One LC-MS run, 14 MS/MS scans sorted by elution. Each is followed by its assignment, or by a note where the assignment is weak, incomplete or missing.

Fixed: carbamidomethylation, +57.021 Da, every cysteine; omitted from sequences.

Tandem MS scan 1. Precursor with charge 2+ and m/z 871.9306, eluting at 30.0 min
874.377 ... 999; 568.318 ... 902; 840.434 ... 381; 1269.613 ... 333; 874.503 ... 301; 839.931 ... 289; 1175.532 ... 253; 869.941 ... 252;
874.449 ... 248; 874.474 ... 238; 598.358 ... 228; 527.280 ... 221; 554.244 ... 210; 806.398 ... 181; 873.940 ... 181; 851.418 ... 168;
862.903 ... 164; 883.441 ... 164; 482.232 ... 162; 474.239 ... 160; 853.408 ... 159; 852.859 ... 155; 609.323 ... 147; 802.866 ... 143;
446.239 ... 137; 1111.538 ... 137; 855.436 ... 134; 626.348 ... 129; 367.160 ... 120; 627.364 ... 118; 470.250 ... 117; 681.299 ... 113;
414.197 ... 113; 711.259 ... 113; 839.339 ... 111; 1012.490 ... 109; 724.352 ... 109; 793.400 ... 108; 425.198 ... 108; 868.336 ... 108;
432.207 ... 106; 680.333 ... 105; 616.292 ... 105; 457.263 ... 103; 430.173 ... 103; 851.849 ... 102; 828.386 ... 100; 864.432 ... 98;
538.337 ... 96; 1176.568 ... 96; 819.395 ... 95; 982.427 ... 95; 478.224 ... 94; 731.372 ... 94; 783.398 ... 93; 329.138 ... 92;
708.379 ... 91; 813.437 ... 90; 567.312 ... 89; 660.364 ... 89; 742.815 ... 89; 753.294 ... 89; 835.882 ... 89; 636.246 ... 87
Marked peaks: 568.318 y5, 883.441 y7, 1012.490 y8, 1269.613 y10, 474.239 b4, 731.372 b6, 1175.532 b9, 680.333 y6-NH3, 1111.538 b9-CH4SO, 446.239 a4, 839.931 p-CH4SO(2+), 840.434 p-CH4SO(2+) isotope
Interpretation: LM[+15.9949]NVKEEWEPPQAR
Conf.: about even, 60%
Lower-ranked matches: something unlisted (about even, 40%)

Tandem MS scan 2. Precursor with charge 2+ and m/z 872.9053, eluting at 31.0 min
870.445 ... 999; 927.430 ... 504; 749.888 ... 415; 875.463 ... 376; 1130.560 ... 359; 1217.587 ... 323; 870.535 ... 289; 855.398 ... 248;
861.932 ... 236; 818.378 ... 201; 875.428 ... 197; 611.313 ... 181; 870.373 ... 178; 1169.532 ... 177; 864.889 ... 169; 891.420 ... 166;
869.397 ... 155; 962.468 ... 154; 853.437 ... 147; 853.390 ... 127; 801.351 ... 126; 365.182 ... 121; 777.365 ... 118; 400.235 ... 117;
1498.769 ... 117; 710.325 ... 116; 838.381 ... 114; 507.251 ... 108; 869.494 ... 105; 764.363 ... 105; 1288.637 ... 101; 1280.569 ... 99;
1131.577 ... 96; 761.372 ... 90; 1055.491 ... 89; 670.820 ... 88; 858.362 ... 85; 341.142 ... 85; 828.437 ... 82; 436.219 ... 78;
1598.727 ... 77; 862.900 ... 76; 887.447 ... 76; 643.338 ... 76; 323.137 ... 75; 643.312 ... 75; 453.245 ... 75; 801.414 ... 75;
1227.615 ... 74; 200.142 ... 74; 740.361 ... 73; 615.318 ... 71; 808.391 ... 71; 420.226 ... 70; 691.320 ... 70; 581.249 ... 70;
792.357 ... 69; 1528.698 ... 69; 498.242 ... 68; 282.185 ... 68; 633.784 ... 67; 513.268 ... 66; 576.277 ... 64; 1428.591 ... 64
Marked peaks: 365.182 y3, 436.219 y4, 927.430 y8, 1055.491 y9, 1169.532 y10, 576.277 b5, 818.378 b7, 1598.727 b14, 1280.569 y11-NH3, 801.351 b7-NH3, 200.142 a2
Interpretation: NLGYQNQPEHQAFAQ
Conf.: almost certain, 99%
Share of listed intensity explained: 17%
Bond coverage: 6 of 14
Peptide ends: one end was not made by the enzyme
Residues whose order the peaks leave open: N1-Q5, P8-Q11, F13-A14

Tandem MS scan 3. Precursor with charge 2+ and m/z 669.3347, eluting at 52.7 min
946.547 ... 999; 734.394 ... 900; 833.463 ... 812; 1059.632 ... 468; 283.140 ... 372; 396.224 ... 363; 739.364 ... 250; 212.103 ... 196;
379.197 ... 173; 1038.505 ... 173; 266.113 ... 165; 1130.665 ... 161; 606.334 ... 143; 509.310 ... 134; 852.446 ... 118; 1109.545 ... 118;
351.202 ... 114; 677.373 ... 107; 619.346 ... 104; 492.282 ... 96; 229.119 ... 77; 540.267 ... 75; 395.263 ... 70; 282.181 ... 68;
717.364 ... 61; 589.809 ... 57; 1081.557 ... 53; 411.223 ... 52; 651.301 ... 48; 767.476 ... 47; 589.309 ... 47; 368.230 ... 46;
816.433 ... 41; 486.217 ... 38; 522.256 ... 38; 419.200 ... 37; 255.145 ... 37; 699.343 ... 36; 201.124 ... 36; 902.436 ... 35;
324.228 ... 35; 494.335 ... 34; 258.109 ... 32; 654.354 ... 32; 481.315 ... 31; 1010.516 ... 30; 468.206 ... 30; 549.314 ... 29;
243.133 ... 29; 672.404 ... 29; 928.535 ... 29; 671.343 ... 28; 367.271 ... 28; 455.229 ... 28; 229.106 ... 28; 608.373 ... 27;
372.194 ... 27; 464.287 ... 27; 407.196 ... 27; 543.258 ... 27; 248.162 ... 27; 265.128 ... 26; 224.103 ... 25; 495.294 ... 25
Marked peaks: 248.162 y2, 411.223 y3, 540.267 y4, 739.364 y6, 852.446 y7, 1038.505 y9, 1109.545 y10, 229.119 b2, 486.217 b5, 522.256 y4-H2O, 651.301 y5-NH3, 468.206 b5-H2O, 201.124 a2
Interpretation: N[+0.9840]LAGEIAQEYTK
Conf.: more likely than not, 80%
Lower-ranked matches: something unlisted (less likely, 20%)

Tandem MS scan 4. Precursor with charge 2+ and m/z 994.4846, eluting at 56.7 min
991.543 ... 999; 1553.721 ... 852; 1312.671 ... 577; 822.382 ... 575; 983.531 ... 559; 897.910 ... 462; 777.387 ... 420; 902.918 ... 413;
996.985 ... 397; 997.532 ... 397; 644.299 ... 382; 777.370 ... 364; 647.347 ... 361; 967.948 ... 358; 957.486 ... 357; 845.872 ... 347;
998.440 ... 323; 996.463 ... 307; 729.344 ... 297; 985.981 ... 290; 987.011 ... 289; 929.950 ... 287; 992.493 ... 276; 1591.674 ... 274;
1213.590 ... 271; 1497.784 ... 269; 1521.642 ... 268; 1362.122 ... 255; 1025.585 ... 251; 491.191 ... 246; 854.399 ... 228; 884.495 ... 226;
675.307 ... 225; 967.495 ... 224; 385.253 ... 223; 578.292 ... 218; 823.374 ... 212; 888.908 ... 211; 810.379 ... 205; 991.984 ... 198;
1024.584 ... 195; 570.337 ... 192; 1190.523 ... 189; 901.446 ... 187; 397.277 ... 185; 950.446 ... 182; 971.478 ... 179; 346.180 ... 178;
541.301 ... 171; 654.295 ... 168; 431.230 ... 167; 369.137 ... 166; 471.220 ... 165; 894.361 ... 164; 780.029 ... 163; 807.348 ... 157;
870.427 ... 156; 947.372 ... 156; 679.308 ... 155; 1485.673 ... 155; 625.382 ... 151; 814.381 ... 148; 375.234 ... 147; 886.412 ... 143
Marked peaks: 375.234 y3, 647.347 y6, 957.486 y8, 1213.590 y10, 1312.671 y11, 491.191 b5, 675.307 b7, 777.387 y7-NH3
Interpretation: CGSSVAIVQQYFANSISR at M+1
Conf.: about even, 45%
Lower-ranked matches: something unlisted (about even, 55%)

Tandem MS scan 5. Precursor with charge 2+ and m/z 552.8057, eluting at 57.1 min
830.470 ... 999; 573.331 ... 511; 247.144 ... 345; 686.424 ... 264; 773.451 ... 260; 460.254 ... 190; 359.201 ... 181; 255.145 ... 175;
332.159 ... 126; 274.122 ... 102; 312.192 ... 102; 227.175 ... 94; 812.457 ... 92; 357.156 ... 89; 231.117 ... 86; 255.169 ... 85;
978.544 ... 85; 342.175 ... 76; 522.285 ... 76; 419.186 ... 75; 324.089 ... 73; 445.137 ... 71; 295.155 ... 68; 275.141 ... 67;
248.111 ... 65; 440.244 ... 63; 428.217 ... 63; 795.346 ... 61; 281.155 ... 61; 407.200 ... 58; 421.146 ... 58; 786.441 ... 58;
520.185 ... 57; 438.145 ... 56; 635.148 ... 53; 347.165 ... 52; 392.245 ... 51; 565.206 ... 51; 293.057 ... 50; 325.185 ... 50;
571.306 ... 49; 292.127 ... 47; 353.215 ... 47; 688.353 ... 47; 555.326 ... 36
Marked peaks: 359.201 y3, 460.254 y4, 573.331 y5, 686.424 y6, 773.451 y7, 830.470 y8, 275.141 b2, 332.159 b3, 419.186 b4, 255.145 y2-NH3, 342.175 y3-NH3, 555.326 y5-H2O, 812.457 y8-H2O, 247.144 a2, 227.175 int. II, 292.127 int. FGS
Interpretation: [+26.0157]-TFGSIITSPR
Conf.: highly likely, 85%
Lower-ranked matches: something unlisted (less likely, 15%)
Share of listed intensity explained: 65%
Bond coverage: 6 of 9
Residues whose order the peaks leave open: T1-F2, S8-R10

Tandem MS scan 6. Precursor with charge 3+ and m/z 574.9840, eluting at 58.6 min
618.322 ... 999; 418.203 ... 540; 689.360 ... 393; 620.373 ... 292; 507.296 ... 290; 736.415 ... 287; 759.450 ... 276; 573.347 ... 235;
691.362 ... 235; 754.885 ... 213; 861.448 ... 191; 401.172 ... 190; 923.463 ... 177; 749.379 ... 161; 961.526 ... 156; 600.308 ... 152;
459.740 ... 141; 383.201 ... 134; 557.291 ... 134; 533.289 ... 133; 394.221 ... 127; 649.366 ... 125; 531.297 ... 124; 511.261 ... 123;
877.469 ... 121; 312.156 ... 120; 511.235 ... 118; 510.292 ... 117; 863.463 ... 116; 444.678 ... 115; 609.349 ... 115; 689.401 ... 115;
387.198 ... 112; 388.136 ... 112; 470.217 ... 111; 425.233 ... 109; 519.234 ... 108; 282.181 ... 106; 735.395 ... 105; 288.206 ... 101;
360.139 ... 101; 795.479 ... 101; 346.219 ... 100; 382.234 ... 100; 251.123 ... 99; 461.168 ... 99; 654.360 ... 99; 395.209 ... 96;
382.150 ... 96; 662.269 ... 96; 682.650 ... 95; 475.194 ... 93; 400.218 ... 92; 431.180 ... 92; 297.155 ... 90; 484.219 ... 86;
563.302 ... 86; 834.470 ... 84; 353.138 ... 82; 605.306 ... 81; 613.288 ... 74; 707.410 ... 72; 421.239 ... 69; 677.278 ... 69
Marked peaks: 418.203 y4, 531.297 y5, 618.322 y6, 689.360 y7, 649.366 y13(2+), 707.410 b7, 401.172 y4-NH3, 600.308 y6-H2O, 689.401 b7-H2O, 282.181 int. PAL, 297.155 int. QPA, 507.296 int. PQPAL, 510.292 int. PALLD
Interpretation: SLPQPALLDVASIGADR
Conf.: highly likely, 90%
Share of listed intensity explained: 34%
Bond coverage: 6 of 16
Peptide ends: one end was not made by the enzyme
Residues whose order the peaks leave open: S1-Q4, P5-L7, L8-V10, G14-R17

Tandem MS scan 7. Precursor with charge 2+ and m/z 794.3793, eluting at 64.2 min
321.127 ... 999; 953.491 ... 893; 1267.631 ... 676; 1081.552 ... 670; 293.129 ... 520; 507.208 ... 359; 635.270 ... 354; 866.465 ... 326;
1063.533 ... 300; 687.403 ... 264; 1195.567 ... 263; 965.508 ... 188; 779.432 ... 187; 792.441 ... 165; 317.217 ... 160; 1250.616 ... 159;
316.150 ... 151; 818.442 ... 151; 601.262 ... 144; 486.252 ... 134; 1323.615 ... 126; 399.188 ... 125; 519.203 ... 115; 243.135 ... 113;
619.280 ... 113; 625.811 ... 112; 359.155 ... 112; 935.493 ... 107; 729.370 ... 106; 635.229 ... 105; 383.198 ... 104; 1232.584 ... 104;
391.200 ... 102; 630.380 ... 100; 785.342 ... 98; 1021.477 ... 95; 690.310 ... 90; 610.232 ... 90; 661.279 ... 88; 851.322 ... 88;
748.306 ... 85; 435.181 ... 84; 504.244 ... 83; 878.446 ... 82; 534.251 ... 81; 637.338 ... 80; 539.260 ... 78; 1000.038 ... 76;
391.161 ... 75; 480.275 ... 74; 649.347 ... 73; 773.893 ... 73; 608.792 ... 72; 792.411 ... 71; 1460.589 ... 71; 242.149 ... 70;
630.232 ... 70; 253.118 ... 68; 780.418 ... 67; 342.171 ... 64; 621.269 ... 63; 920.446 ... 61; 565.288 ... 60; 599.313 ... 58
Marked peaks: 317.217 y3, 779.432 y7, 866.465 y8, 953.491 y9, 1081.552 y10, 1267.631 y11, 321.127 b2, 507.208 b3, 635.270 b4, 935.493 y9-H2O, 1063.533 y10-H2O, 1250.616 y11-NH3, 625.811 y11-NH3(2+), 293.129 a2
Interpretation: [+26.0157]-MYWQSSGEYLAVK
Conf.: highly likely, 90%
Share of listed intensity explained: 53%
Bond coverage: 6 of 12
Residues whose order the peaks leave open: M1-Y2, G7-L10, A11-K13

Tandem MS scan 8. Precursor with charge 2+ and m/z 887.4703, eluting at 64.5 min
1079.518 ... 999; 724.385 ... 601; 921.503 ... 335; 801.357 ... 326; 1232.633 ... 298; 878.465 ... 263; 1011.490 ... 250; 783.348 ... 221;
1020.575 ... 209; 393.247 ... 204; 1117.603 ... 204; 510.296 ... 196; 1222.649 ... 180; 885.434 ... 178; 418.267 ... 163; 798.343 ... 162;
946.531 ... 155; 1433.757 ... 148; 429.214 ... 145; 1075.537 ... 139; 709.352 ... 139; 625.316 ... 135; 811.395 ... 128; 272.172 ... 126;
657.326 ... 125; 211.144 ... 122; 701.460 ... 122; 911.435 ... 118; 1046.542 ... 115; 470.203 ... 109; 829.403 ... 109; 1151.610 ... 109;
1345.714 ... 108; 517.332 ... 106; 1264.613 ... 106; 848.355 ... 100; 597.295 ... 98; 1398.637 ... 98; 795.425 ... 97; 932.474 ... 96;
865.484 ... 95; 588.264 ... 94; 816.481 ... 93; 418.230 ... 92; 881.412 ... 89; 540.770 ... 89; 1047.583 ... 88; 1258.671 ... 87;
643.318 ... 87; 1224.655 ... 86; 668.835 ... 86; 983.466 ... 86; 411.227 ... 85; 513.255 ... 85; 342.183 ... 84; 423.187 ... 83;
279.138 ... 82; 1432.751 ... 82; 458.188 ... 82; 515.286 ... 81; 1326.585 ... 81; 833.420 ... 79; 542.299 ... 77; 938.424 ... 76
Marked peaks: 418.267 y4, 517.332 y5, 701.460 y7, 816.481 y8, 1117.603 y11, 1232.633 y12, 1345.714 y13, 1432.751 y14, 211.144 b2, 342.183 b3, 429.214 b4, 542.299 b5, 657.326 b6, 829.403 b8, 811.395 b8-H2O, 878.465 p-H2O(2+)
Interpretation: PIMSLDATEDAIVGTLK
Conf.: almost certain, 99%
Share of listed intensity explained: 23%
Bond coverage: 10 of 16
Residues whose order the peaks leave open: P1-I2, A7-T8, A11-I12, G14-K17

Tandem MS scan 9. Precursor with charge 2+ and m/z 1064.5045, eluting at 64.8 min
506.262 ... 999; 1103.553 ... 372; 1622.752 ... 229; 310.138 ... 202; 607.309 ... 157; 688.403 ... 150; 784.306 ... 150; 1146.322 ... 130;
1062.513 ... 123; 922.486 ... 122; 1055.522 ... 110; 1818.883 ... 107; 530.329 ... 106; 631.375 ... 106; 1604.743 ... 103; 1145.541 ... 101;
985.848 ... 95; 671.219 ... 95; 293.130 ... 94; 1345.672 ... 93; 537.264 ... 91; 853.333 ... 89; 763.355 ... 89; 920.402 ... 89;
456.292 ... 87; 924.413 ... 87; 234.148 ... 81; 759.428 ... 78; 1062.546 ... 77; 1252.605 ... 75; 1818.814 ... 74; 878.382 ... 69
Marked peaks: 310.138 y2, 506.262 y4, 607.309 y5, 924.413 y8, 1103.553 b9, 1622.752 b14, 1818.883 b16, 1604.743 b14-H2O
Interpretation: YSQHFVDLLTMGETPVQY
Conf.: highly likely, 90%
Share of listed intensity explained: 49%
Bond coverage: 5 of 17
Peptide ends: one end was not made by the enzyme
Residues whose order the peaks leave open: Y1-L9, M11-E13, P15-V16, Q17-Y18

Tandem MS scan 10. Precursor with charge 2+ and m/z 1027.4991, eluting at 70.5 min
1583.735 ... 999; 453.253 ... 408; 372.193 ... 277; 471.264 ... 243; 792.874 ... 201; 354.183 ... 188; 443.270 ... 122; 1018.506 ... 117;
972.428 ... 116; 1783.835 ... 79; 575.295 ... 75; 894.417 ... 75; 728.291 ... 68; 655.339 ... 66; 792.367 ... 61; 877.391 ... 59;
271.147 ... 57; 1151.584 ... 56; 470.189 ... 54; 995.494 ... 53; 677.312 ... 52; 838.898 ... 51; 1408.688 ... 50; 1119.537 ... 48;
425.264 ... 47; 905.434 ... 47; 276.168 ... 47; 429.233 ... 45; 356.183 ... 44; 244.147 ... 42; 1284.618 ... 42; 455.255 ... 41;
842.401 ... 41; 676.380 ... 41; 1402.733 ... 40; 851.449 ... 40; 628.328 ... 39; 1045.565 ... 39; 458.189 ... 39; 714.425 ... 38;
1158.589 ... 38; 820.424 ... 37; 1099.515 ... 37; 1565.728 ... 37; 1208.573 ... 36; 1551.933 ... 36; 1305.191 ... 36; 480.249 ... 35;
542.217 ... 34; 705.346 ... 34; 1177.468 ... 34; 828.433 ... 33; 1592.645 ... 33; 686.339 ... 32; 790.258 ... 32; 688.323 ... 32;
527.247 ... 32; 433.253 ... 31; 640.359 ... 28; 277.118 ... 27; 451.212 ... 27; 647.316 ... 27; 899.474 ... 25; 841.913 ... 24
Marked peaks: 851.449 y7, 995.494 y9, 1284.618 y12, 1583.735 y15, 792.367 y15(2+), 841.913 y16(2+), 1783.835 y17, 271.147 b2, 372.193 b3, 471.264 b4, 655.339 b6, 276.168 y2-H2O, 1565.728 y15-H2O, 354.183 b3-H2O, 453.253 b4-H2O, 443.270 a4, 1018.506 p-H2O(2+)
Interpretation: [+26.0157]-LMTVPSDSTTGSSGNWLFK
Conf.: about even, 40%
Lower-ranked matches: something unlisted (about even, 60%)

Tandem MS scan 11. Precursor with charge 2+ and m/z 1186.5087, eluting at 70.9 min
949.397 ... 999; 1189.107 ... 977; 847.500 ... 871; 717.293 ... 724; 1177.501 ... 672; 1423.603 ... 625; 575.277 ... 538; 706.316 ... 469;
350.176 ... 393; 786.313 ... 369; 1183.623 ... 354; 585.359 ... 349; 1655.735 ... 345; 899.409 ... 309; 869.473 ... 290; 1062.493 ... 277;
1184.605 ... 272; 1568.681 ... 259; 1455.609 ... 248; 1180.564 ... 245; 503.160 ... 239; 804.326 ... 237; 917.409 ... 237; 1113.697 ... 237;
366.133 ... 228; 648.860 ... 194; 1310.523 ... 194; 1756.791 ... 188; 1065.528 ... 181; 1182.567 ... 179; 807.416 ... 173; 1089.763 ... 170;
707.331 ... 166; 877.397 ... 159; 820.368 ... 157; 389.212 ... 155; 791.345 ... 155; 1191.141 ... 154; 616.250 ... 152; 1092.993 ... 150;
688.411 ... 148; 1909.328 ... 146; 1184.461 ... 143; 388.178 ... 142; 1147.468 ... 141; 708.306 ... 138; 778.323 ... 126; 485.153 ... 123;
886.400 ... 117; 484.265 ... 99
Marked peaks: 389.212 y3, 575.277 y5, 706.316 y6, 820.368 y7, 949.397 y8, 1062.493 y9, 1455.609 y12, 1568.681 y13, 1655.735 y14, 1756.791 y15, 503.160 b4, 616.250 b5, 717.293 b6, 804.326 b7, 917.409 b8, 1147.468 b10, 1310.523 b11, 1423.603 b12, 485.153 b4-H2O, 786.313 b7-H2O, 899.409 b8-H2O, 1177.501 p-H2O(2+)
Interpretation: N[+0.9840]EEELTSLDDYIENMGENQK
Conf.: almost certain, 98%
Share of listed intensity explained: 52%
Bond coverage: 12 of 19
Residues whose order the peaks leave open: N1-E4, G16-E17, N18-K20

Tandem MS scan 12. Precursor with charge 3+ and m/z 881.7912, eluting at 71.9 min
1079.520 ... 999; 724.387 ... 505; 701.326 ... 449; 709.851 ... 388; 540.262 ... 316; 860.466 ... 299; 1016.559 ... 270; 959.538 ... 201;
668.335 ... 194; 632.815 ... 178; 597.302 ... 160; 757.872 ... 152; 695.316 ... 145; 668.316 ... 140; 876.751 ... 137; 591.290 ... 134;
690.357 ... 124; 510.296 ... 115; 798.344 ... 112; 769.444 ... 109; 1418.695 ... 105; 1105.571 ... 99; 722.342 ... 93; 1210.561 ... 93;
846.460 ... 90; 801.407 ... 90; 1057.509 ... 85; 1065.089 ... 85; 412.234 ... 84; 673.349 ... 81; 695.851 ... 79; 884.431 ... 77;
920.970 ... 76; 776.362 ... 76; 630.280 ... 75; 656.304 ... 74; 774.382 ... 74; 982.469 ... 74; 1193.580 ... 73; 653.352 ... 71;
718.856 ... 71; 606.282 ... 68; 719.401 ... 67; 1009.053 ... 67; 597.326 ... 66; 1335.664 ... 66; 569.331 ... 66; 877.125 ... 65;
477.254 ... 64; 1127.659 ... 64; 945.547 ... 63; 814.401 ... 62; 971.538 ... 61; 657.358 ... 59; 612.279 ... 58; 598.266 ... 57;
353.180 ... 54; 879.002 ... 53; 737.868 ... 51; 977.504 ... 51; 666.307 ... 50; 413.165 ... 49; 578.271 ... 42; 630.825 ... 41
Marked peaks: 477.254 y4, 591.290 y5, 690.357 y6, 860.466 y8, 959.538 y9, 1016.559 y10, 701.326 b13(2+), 757.872 b14(2+), 814.401 b15(2+), 920.970 b18(2+), 977.504 b19(2+), 769.444 y16-NH3(2+)
Interpretation: YFHSNDN[+0.9840]PIIAGALLGVGIVNCGIK
Conf.: about even, 40%
Lower-ranked matches: YFHSN[+0.9840]DNPIIAGALLGVGIVNCGIK (about even, 40%); something unlisted (less likely, 20%)
Same sequence; the site is what is uncertain.

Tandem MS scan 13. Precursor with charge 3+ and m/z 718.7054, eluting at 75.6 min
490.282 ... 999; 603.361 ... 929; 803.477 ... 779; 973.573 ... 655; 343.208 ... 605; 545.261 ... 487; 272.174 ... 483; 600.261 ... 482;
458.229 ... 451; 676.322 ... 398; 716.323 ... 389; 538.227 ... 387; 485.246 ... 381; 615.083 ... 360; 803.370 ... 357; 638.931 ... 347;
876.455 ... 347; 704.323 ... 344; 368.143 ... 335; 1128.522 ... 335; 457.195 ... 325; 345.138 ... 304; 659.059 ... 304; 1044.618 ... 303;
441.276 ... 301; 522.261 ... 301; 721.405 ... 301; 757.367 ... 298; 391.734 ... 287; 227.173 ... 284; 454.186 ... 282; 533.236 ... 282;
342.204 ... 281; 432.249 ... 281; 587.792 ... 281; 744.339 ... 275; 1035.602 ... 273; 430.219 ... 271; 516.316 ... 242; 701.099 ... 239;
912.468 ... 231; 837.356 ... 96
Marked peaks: 272.174 y2, 343.208 y3, 490.282 y4, 603.361 y5, 803.477 y7, 973.573 y9, 1044.618 y10, 345.138 b3, 458.229 b4, 837.356 b7, 704.323 b6-H2O
Interpretation: DTQLYTDTTAAGISLLFAPR
Conf.: almost certain, 99%
Share of listed intensity explained: 37%
Bond coverage: 10 of 19
Residues whose order the peaks leave open: D1-Q3, Y5-D7, T8-A10, G12-I13, S14-L15, P19-R20

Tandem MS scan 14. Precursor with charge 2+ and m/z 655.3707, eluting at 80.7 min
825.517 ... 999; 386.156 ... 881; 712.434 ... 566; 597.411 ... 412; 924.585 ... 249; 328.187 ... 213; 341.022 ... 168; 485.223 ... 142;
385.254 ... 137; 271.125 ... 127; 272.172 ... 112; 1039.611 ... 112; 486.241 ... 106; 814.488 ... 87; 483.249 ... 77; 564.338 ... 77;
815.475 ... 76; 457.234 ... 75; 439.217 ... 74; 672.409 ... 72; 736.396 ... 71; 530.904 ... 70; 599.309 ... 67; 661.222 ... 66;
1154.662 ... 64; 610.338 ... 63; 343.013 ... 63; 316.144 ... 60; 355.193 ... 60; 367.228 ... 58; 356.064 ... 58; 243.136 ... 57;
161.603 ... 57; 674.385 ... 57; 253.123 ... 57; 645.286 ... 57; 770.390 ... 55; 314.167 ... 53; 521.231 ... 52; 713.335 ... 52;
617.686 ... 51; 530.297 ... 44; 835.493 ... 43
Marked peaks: 272.172 y2, 385.254 y3, 597.411 y5, 712.434 y6, 825.517 y7, 924.585 y8, 1039.611 y9, 271.125 b2, 386.156 b3, 485.223 b4, 713.335 b6, 243.136 a2, 328.187 int. DVI
Interpretation: [+42.0106]-LDDVIDLVIPR
Conf.: highly likely, 90%
Share of listed intensity explained: 67%
Bond coverage: 7 of 10
Residues whose order the peaks leave open: L1-D2, L7-V8, P10-R11

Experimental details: Origin (species): Arabidopsis thaliana. The proteins were cleaved with trypsin. Analysis was carried out on maXis.